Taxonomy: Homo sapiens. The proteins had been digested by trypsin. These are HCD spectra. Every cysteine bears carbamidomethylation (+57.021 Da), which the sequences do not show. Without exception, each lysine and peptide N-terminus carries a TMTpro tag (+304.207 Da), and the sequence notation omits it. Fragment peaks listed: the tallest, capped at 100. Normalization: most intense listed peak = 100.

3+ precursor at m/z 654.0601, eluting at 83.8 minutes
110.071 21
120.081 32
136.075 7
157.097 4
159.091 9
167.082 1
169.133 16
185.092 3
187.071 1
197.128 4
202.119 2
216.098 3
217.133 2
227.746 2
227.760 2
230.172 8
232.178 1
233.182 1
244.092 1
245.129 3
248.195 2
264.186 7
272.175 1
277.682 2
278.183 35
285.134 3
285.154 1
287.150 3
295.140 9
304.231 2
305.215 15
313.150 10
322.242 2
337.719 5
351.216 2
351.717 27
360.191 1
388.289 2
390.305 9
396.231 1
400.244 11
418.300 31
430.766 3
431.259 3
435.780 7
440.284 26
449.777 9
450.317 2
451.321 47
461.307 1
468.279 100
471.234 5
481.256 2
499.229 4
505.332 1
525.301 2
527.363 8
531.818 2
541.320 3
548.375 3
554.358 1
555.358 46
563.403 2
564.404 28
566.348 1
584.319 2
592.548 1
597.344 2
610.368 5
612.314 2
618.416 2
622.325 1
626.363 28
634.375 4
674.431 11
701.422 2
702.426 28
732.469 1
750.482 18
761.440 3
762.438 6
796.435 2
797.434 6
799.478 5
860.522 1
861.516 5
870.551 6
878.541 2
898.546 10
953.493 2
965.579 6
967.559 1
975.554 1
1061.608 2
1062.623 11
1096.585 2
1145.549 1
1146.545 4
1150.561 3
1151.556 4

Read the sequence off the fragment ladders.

Precursor at m/z 654.0601 and 3+, hence neutral mass 1959.158 Da.

y ladder, read from the C-terminal end, beginning with water plus a proton (19.018):
y1 451.321: +432.303 = K(+304.21)
y2 564.404: +113.083 = L/I
y3 750.482: +186.078 = W
y4 878.541: +128.059 = Q
y5 965.579: +87.038 = S
y6 1062.623: +97.044 = P
Step from the last y ion to MH+: 897.54 = a stretch of undetermined residues

b series from the N-terminal end, starting value H+ (1.007):
b1 418.300: +417.293 = L/I with the terminal +304.21
b2 555.358: +137.058 = H
b3 702.426: +147.068 = F
b4 799.478: +97.052 = P
b5 898.546: +99.068 = V

This spectrum was matched to IHFPVPSQWIK, which has a computed mass of 1959.159 Da. The masses do not tell L from I, so that choice is not read from the ladders.

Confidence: 0.99
Explained peaks:
  451.321 y1
  555.358 b2
  278.183 b2^2
  120.081 imm. F
  418.300 b1
  564.404 y2
  702.426 b3
  351.717 b3^2
  110.071 imm. H
  750.482 y3
  169.133 internal PV-CO
  305.215 whole tag
  400.244 b4^2
  1062.623 y6
  674.431 a3
  898.546 b5
  313.150 internal PSQ
  295.140 internal PSQ-H2O
  449.777 b5^2
  159.091 imm. W
  390.305 a1
  527.363 a2
  965.579 y5
  870.551 a5
  799.478 b4
  861.516 y4-NH3
  197.128 internal PV
  499.229 internal PSQW
  157.097 internal PS-CO
  431.259 y4-NH3^2
  285.134 internal HF
  216.098 internal SQ
  185.092 internal PS
  245.129 internal FP
  878.541 y4
  531.818 y6^2
  612.314 internal PSQWI
  481.256 internal HFPV
  217.133 internal FP-CO
  167.082 internal PS-H2O
  732.469 y3-H2O